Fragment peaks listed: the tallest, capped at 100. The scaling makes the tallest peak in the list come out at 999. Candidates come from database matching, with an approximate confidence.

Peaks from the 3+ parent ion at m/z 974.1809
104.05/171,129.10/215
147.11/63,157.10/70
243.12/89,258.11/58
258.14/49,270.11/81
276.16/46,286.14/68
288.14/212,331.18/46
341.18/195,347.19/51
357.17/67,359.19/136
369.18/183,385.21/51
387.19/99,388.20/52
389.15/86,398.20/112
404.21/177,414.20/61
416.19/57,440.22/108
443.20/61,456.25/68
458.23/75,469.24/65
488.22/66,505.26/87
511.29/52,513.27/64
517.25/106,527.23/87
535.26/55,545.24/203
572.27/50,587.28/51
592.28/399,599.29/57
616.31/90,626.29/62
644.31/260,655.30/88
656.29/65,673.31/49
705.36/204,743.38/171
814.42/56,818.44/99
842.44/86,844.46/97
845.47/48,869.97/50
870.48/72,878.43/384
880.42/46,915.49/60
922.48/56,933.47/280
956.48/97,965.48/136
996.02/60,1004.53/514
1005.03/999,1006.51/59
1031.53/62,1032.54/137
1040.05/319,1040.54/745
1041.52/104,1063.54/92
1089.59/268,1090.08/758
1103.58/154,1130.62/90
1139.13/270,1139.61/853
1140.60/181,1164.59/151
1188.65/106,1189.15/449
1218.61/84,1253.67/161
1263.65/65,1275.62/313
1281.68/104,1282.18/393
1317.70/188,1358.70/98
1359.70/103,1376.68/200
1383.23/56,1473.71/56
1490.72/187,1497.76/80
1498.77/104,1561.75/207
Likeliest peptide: GVMAGEVVVAPGDKISFVTGKPFEGTAEK
Estimated probability: 98%
Modified residues: none | Theoretical neutral mass: 2919.5052 Da | Explained intensity: 42% | Bond coverage: 20 of 28 | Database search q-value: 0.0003 | Protein: Pyruvate kinase (Celly_1256, F0RGQ5) | Location: 78-106 | Measured neutral mass: 2919.521 Da | Termini: one end was not made by the enzyme | Order not fixed by the main ion series: G1-V2, P11-D13, K14-I15, S16-F17, P22-E24, G25-T26
Assigned peaks: 147.11 [y1], 276.16 [y2], 347.19 [y3], 505.26 [y5], 878.43 [y8], 1006.51 [y9], 1063.54 [y10], 1164.59 [y11], 1263.65 [y12], 1497.76 [y14], 869.97 [y16(2+)], 1004.53 [y19(2+)], 1040.05 [y20(2+)], 1089.59 [y21(2+)], 1139.13 [y22(2+)], 1188.65 [y23(2+)], 1281.68 [y25(2+)], 157.10 [b2], 288.14 [b3], 416.19 [b5], 545.24 [b6], 644.31 [b7], 743.38 [b8], 842.44 [b9], 258.14 [y2-18], 996.02 [y19-17(2+)], 1031.53 [y20-17(2+)], 1130.62 [y22-17(2+)], 527.23 [b6-18], 626.29 [b7-18], 129.10 [a2], 388.20 [a5], 517.25 [a6], 616.31 [a7], 258.11 [AGE internal], 270.11 [PGD internal], 286.14 [GEV internal], 357.17 [AGEV internal], 385.21 [GEVV internal], 389.15 [MAGE internal], 398.20 [PGDK internal], 511.29 [PGDKI internal], 104.05 [M immonium], 870.48 [y16(2+) M+1], 1005.03 [y19(2+) M+1], 1498.77 [y14 M+1]

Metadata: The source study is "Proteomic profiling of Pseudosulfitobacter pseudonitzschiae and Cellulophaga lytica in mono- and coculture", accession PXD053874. The study's record names Cellulophaga lytica and Pseudosulfitobacter pseudonitzschiae. The sample: material: cells from agar colonies; medium: RMAR agar (1.2% agar). The digest was prepared with trypsin. Mass spectrometer: Orbitrap Exploris 480. Fragmentation method: HCD.